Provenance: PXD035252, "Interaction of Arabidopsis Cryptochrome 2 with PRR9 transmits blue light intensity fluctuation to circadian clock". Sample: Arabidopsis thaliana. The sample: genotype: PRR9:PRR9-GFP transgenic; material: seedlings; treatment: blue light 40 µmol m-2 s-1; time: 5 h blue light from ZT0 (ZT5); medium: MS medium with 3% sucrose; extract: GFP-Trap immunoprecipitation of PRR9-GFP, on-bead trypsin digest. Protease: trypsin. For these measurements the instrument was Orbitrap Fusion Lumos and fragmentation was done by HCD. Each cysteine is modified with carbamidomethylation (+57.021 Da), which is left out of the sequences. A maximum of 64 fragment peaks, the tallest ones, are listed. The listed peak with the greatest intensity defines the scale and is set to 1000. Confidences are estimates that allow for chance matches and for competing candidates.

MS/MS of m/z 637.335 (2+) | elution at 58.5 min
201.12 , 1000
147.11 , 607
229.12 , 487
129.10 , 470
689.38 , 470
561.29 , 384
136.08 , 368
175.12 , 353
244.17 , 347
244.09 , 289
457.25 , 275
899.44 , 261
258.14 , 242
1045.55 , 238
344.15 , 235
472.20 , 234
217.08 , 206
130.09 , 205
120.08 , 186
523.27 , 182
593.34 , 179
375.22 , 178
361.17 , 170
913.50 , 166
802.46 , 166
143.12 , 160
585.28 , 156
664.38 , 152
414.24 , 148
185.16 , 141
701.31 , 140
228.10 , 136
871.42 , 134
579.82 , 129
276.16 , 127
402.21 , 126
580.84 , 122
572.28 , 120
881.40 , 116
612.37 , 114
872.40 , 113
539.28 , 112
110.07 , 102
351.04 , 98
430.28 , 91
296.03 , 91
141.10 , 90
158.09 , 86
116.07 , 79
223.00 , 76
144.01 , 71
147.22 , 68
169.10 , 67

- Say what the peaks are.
  129.10 = y(1)-H2O | 130.09 = y(1)-NH3 | 147.11 = y(1) | 201.12 = a(2) | 229.12 = b(2) | 244.09 = DQ internal | 258.14 = y(2)-H2O | 276.16 = y(2) | 344.15 = b(3) | 375.22 = y(3) | 414.24 = KADV internal | 457.25 = y(8)-NH3^2 | 472.20 = b(4) | 523.27 = y(9)^2 | 561.29 = y(5) | 579.82 = y(10)^2 | 585.28 = b(5) | 689.38 = y(6) | 802.46 = y(7) | 899.44 = b(8) | 913.50 = y(8)-NH3 | 1045.55 = y(9)

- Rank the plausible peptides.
  DLDQLKADVEK
Est. probability: 99%